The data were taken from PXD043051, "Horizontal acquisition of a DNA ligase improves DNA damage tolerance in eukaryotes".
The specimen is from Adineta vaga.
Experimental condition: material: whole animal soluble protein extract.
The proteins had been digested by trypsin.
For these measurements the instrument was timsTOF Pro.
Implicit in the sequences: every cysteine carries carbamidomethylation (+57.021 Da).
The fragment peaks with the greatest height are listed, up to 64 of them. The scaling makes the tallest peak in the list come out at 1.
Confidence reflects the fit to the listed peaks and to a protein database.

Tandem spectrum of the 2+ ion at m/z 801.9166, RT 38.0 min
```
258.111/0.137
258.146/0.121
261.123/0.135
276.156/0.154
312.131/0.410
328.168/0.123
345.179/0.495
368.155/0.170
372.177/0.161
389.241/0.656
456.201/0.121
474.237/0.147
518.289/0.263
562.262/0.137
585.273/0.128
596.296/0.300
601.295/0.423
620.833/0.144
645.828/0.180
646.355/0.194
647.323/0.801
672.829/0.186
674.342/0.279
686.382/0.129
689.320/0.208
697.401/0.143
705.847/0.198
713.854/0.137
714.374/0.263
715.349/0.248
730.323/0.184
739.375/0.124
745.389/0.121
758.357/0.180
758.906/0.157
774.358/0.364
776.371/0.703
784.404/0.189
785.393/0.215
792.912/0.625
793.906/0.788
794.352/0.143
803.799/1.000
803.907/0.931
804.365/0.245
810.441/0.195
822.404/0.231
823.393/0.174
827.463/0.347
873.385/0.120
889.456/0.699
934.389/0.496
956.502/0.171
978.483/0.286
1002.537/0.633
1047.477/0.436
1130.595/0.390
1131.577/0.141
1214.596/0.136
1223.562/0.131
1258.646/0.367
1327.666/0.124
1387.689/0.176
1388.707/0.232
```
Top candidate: SKEQQLLEQ[+0.9840]EIEK [confident]
PTMs: deamidation on Q9; Formula: C68H115N17O27; Share of listed intensity explained: 46%; Backbone bonds with an ion: 10 of 12; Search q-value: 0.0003; Residues whose order the peaks leave open: S1-K2, E12-K13
Fragment annotation:
```
258.111/0.137 int(EQ)
258.146/0.121 y2-H2O
261.123/0.135 unassigned
276.156/0.154 y2
312.131/0.410 unassigned
328.168/0.123 unassigned
345.179/0.495 b3
368.155/0.170 unassigned
372.177/0.161 int(LEQ[+0.9840])
389.241/0.656 y3
456.201/0.121 b4-NH3
474.237/0.147 unassigned
518.289/0.263 y4
562.262/0.137 unassigned
585.273/0.128 unassigned
596.296/0.300 unassigned
601.295/0.423 b5
620.833/0.144 y10-H2O++
645.828/0.180 unassigned
646.355/0.194 unassigned
647.323/0.801 y5
672.829/0.186 unassigned
674.342/0.279 unassigned
686.382/0.129 a6
689.320/0.208 unassigned
697.401/0.143 unassigned
705.847/0.198 unassigned
713.854/0.137 unassigned
714.374/0.263 b6
715.349/0.248 unassigned
730.323/0.184 unassigned
739.375/0.124 unassigned
745.389/0.121 unassigned
758.357/0.180 y6-H2O
758.906/0.157 unassigned
774.358/0.364 unassigned
776.371/0.703 y6
784.404/0.189 unassigned
785.393/0.215 unassigned
792.912/0.625 prec-H2O++
793.906/0.788 unassigned
794.352/0.143 unassigned
803.799/1.000 unassigned
803.907/0.931 unassigned
804.365/0.245 unassigned
810.441/0.195 b7-NH3
822.404/0.231 unassigned
823.393/0.174 unassigned
827.463/0.347 b7
873.385/0.120 unassigned
889.456/0.699 y7
934.389/0.496 unassigned
956.502/0.171 b8
978.483/0.286 unassigned
1002.537/0.633 y8
1047.477/0.436 unassigned
1130.595/0.390 y9
1131.577/0.141 unassigned
1214.596/0.136 b10
1223.562/0.131 unassigned
1258.646/0.367 y10
1327.666/0.124 b11
1387.689/0.176 y11
1388.707/0.232 unassigned
```